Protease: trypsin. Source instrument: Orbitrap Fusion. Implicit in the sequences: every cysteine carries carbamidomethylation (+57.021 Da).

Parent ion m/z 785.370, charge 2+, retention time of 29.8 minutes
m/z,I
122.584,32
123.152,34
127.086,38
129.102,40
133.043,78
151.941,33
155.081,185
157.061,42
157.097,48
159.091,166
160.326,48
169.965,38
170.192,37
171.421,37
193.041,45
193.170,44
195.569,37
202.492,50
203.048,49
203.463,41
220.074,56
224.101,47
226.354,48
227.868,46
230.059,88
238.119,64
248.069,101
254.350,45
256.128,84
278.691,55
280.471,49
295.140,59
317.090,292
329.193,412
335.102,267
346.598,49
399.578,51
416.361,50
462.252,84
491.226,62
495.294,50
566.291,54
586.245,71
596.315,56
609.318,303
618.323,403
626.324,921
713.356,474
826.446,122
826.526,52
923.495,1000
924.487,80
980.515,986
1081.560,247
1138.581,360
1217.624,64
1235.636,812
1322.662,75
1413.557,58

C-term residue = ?
Residue: arginine (R).

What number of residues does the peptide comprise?
It has 16 residues.

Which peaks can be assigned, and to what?
329.19	y3
626.32	y6
713.36	y7
826.45	y8
923.50	y9
462.25	y9^2
980.52	y10
1081.56	y11
1138.58	y12
1235.64	y13
618.32	y13^2
1322.66	y14
248.07	b2
335.10	b3
1217.62	y13-H2O
609.32	y13-H2O^2
230.06	b2-H2O
317.09	b3-H2O
133.04	a1
220.07	a2
127.09	int(PG-CO)
155.08	int(PG)
238.12	int(PGT-H2O)
256.13	int(PGT)

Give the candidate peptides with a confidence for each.
CSSPGTGPLSPAEGPR - secure, 99%

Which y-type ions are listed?
y3, y6, y7, y8, y9, y10, y11, y12, y13 and y14.

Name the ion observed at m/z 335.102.
Ion b3 is the peak at m/z 335.102: the first 3 residues (CSS), charge 1+.

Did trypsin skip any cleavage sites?
Missed sites: 0.

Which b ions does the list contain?
b2 and b3.